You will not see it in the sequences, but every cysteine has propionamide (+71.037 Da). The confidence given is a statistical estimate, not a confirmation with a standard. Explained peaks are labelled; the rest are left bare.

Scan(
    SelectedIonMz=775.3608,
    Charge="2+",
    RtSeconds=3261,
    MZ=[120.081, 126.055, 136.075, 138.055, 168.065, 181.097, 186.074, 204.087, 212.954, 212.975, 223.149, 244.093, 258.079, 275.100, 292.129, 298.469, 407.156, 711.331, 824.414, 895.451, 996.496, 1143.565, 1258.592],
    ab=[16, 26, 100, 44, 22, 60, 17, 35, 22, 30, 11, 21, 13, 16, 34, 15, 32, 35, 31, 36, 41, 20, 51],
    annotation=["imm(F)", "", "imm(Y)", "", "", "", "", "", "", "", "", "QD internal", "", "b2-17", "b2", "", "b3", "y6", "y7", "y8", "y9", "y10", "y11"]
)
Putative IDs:
1. YQDFTALSNEAYK, probability 99%
Modifications: none
Precursor error: -1.7 ppm
Share of listed intensity explained: 59%
Source protein: Angiotensin-converting enzyme (ACE, P12820)
Protein's organism: Bos taurus
Observed mass: 1548.707 Da
Specificity: one end was not made by the enzyme
Residues whose order the peaks leave open: Y1-Q2, S8-K13

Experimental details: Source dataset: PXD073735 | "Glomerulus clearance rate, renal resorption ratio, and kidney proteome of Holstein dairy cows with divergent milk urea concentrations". Sampled organism(s): Bos taurus. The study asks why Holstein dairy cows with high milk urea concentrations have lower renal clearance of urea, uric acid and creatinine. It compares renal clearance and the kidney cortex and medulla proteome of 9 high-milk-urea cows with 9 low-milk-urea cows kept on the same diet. Sample conditions: strain: German Holstein; material: kidney cortex and medulla; medium: total mixed ration, 15% crude protein. The protein sample was treated with trypsin for digestion. Instrument used: Q Exactive HF.